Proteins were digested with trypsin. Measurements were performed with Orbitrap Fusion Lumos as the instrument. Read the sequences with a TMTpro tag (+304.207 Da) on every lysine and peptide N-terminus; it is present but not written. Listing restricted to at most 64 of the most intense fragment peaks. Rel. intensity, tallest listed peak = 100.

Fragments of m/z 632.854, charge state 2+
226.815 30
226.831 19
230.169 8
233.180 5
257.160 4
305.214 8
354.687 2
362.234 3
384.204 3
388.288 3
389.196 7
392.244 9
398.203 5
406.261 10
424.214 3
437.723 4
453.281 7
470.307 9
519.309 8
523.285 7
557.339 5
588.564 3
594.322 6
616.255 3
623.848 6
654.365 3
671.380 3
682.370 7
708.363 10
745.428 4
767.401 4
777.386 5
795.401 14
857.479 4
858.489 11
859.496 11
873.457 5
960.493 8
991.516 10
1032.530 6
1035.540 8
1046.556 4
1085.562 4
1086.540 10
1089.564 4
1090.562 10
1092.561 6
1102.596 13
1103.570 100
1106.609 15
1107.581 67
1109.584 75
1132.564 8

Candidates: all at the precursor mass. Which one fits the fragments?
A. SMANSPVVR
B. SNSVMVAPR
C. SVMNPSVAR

Answer: A

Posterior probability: 99%
Assignments: y2-NH3 = 257.160, tag ion = 305.214, b1 = 392.244, y4-NH3 = 453.281, y4 = 470.307, b2 = 523.285, y5 = 557.339, b3 = 594.322, p-H2O++ = 623.848, y6 = 671.380, b4 = 708.363, a5 = 767.401, b5-H2O = 777.386, b5 = 795.401, y8 = 873.457, b7 = 991.516